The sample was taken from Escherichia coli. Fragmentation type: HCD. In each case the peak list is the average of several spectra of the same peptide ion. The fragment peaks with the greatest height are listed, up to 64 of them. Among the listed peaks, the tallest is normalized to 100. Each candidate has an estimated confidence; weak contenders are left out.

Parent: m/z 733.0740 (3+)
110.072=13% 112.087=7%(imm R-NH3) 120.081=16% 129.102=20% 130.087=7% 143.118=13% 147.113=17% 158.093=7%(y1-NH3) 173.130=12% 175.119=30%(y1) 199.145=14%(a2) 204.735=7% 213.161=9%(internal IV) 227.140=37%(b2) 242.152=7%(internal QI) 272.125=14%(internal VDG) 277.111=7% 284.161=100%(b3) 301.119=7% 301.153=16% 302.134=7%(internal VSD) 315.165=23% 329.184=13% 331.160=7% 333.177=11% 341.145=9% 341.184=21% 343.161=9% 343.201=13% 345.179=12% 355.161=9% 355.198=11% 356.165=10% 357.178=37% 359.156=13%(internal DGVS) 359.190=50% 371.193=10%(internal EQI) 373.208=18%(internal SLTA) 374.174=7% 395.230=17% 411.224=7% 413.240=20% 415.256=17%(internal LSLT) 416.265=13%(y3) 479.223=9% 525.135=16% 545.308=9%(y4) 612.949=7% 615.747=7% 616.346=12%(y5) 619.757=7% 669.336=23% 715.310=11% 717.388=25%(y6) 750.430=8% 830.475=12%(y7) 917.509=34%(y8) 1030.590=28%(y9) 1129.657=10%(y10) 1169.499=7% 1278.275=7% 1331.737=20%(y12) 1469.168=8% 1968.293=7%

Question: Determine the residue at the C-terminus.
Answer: Arginine (R)

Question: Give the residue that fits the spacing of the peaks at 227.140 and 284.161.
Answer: Observed difference: 57.021. Matching residue: glycine (G). Residue mass: 57.021.

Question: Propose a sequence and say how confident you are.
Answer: (fo)-VVGIVVDGVSDVLSLTAEQIR (confidence 98%)

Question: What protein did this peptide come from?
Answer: Chemotaxis protein CheW (cheW, P0A964), residues 97 to 117.

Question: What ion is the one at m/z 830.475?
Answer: The m/z 830.475 peak is y7, meaning the last 7 residues (LTAEQIR), charge 1+.